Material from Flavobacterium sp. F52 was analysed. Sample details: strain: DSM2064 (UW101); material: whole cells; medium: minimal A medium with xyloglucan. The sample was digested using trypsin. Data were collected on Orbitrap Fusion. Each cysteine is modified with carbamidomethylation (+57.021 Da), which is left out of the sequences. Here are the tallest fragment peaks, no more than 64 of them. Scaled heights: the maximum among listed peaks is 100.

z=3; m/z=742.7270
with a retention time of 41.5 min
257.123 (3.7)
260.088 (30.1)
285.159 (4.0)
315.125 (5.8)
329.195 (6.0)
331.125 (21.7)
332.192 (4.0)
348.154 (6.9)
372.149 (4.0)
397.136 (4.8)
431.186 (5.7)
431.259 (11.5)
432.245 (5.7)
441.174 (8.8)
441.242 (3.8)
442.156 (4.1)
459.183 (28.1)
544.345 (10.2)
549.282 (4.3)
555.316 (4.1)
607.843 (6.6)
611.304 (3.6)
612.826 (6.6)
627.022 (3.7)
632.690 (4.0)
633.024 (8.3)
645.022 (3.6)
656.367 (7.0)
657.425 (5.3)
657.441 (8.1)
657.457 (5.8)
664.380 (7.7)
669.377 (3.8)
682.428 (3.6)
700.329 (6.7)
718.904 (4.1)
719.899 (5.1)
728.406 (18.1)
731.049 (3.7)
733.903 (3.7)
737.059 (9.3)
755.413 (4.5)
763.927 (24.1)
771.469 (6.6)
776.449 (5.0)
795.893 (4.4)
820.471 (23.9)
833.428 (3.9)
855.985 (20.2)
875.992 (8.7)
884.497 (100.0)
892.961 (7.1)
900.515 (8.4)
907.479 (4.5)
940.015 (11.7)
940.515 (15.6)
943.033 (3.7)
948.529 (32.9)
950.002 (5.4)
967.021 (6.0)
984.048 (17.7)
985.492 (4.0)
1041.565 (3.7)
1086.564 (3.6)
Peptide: SGDAQGALAQLKDAENLIVNAK (prob. 99%)
Mods: none; Share of listed intensity explained: 76%; Cleavages seen: 17 of 21; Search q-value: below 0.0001; Observed mass: 2225.159 Da; Stretches of unproven order: S1-G2, D13-A14, N20-K22
Peaks accounted for: internal AQG 257.123 | b(3) 260.088 | b(4) 331.125 | y(3) 332.192 | internal GDAQ 372.149 | a(5) 431.186 | y(4) 431.259 | b(5)-H2O 441.174 | b(5)-NH3 442.156 | b(5) 459.183 | y(5) 544.345 | y(11)(2+) 607.843 | y(19)(3+) 656.367 | y(6) 657.425 | y(12)(2+) 664.380 | b(8) 700.329 | y(13)-NH3(2+) 719.899 | y(13)(2+) 728.406 | precursor-NH3(3+) 737.059 | y(14)-NH3(2+) 755.413 | y(14)(2+) 763.927 | y(7) 771.469 | y(15)(2+) 820.471 | y(16)(2+) 855.985 | y(17)-NH3(2+) 875.992 | y(17)(2+) 884.497 | y(8) 900.515 | y(18)-NH3(2+) 940.015 | y(18)-NH3(2+)+i 940.515 | y(18)(2+) 948.529 | y(19)(2+) 984.048 | y(20)(2+) 1041.565 | y(10) 1086.564